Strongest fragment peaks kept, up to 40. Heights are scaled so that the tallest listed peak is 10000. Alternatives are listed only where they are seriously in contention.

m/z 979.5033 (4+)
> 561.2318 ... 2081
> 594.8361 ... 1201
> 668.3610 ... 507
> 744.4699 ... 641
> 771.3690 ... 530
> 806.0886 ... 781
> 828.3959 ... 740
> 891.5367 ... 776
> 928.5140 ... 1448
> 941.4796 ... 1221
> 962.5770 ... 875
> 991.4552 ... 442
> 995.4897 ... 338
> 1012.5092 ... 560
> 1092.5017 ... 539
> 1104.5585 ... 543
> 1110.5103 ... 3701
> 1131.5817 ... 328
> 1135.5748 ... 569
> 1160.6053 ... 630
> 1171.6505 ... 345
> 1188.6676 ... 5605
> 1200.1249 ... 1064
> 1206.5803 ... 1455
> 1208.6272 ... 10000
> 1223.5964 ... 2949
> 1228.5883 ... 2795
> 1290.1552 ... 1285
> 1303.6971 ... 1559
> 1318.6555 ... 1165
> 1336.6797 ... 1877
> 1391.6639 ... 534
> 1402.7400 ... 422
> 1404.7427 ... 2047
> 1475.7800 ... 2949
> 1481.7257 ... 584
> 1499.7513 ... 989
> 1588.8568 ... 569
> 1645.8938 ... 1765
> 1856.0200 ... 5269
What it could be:
1) VAGNGPLGEAEDLLYPGGSFDPLGLATDPEAFAELK[+57.0215]VK	unlikely
Precursor neutral mass: 3913.984 Da
Peak identities: {"y23++": 1208.6272, "y10": 1188.6676, "y17": 1856.0200, "b12": 1110.5103, "b13": 1223.5964, "y13": 1475.7800, "int. PGGSFD": 561.2318, "y12": 1404.7427, "b14": 1336.6797, "y15": 1645.8938, "y11": 1303.6971, "b13-NH3": 1206.5803, "y17++": 928.5140, "y24++": 1290.1552, "y10++": 594.8361, "b14-H2O": 1318.6555, "y23-NH3++": 1200.1249, "b15": 1499.7513, "y8": 962.5770, "y23+++": 806.0886, "y7": 891.5367, "y6": 744.4699, "b15-H2O": 1481.7257, "y14": 1588.8568, "b12-H2O": 1092.5017, "y10-NH3": 1171.6505, "b11": 995.4897, "y21++": 1131.5817}

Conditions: The sample analysed here came from Arabidopsis thaliana. Conditions of this sample: strain: Col-0; time: 2.5 weeks growth; medium: soil, 16 hour photoperiod. Peptides were generated by digestion with trypsin. Instrument: Q Exactive.